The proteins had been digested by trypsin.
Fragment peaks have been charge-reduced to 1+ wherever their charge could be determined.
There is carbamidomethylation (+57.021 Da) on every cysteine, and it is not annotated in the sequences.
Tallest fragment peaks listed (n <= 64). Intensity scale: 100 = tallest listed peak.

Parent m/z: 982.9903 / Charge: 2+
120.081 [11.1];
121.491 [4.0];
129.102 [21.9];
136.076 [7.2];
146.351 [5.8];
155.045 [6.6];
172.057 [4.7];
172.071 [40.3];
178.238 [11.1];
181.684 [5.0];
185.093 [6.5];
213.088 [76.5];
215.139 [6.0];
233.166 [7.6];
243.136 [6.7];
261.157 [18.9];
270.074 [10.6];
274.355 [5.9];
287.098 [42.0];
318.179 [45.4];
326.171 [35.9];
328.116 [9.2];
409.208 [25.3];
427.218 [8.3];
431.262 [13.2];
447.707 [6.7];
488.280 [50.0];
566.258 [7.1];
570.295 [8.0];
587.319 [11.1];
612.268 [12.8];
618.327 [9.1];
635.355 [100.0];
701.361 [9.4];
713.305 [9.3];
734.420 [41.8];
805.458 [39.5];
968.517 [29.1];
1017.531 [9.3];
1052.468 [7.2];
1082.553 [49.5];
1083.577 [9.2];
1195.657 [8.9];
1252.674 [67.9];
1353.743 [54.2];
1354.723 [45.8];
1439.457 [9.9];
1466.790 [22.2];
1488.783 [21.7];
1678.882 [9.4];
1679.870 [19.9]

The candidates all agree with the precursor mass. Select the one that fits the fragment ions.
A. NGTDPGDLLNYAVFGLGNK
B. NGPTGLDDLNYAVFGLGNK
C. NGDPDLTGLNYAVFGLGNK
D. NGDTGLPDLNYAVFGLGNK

Best fit: C
Compare the matched b and y ions: 11 for A, 11 for B, 18 for C and 13 for D.

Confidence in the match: 0.99
Marked peaks:
  120.081 F immonium
  129.102 y1-H2O+
  136.076 Y immonium
  155.045 b2-NH3+
  172.071 b2+
  185.093 internal DP-CO
  213.088 internal DP
  215.139 internal LT
  261.157 y2+
  270.074 b3-NH3+
  287.098 b3+
  318.179 y3+
  326.171 internal PDL
  328.116 internal DPD
  427.218 internal PDLT
  431.262 y4+
  488.280 y5+
  612.268 b6+
  618.327 y6-NH3+
  635.355 y6+
  713.305 b7+
  734.420 y7+
  805.458 y8+
  968.517 y9+
  1082.553 y10+
  1195.657 y11+
  1252.674 y12+
  1353.743 y13+
  1466.790 y14+
  1678.882 y16+